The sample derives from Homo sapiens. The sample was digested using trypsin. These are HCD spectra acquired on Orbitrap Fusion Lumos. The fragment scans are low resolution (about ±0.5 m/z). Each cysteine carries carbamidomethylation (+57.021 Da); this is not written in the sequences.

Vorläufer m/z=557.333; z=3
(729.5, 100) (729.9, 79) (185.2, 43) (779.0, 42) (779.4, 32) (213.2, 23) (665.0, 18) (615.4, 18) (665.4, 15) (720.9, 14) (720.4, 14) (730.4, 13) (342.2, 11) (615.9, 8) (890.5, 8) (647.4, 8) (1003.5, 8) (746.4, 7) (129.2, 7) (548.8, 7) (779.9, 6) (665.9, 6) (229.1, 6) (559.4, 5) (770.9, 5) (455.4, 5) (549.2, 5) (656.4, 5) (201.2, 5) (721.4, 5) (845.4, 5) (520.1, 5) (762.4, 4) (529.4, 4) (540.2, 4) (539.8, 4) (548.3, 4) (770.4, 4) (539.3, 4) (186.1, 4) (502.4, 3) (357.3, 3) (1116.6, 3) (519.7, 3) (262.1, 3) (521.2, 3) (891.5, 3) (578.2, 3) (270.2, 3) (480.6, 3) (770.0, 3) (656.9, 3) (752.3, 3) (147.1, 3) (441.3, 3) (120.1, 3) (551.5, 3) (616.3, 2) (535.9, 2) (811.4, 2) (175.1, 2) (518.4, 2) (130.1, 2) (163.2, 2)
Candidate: IVEVLLIKDRETNK
Estimated probability: 99%
Modifications: none
Formula: C74H132N20O23
Calculated mass: 1668.9774 Da
Explained intensity: 50%
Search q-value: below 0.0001
Source protein: RNA binding motif protein, X-linked-like-1 (RBMXL1, Q96E39)
Protein positions: 34-47
Species: Homo sapiens
Measured neutral mass: 1668.977 Da
Fragment matches:
(729.5, 100) [y12^2+] (729.9, 79) [unknown] (185.2, 43) [a2] (779.0, 42) [y13^2+] (779.4, 32) [unknown] (213.2, 23) [b2] (665.0, 18) [y11^2+] (615.4, 18) [y10^2+] (665.4, 15) [unknown] (720.9, 14) [unknown] (720.4, 14) [y12-H2O^2+] (730.4, 13) [unknown] (342.2, 11) [b3] (615.9, 8) [unknown] (890.5, 8) [y7] (647.4, 8) [y5] (1003.5, 8) [y8] (746.4, 7) [unknown] (129.2, 7) [y1-H2O] (548.8, 7) [unknown] (779.9, 6) [unknown] (665.9, 6) [unknown] (229.1, 6) [unknown] (559.4, 5) [unknown] (770.9, 5) [unknown] (455.4, 5) [unknown] (549.2, 5) [unknown] (656.4, 5) [unknown] (201.2, 5) [unknown] (721.4, 5) [unknown] (845.4, 5) [unknown] (520.1, 5) [unknown] (762.4, 4) [unknown] (529.4, 4) [unknown] (540.2, 4) [unknown] (539.8, 4) [unknown] (548.3, 4) [unknown] (770.4, 4) [unknown] (539.3, 4) [unknown] (186.1, 4) [unknown] (502.4, 3) [y8^2+] (357.3, 3) [unknown] (1116.6, 3) [y9] (519.7, 3) [unknown] (262.1, 3) [unknown] (521.2, 3) [unknown] (891.5, 3) [y7 13C] (578.2, 3) [unknown] (270.2, 3) [unknown] (480.6, 3) [unknown] (770.0, 3) [unknown] (656.9, 3) [unknown] (752.3, 3) [unknown] (147.1, 3) [y1] (441.3, 3) [b4] (120.1, 3) [unknown] (551.5, 3) [unknown] (616.3, 2) [unknown] (535.9, 2) [unknown] (811.4, 2) [unknown] (175.1, 2) [unknown] (518.4, 2) [unknown] (130.1, 2) [unknown] (163.2, 2) [unknown]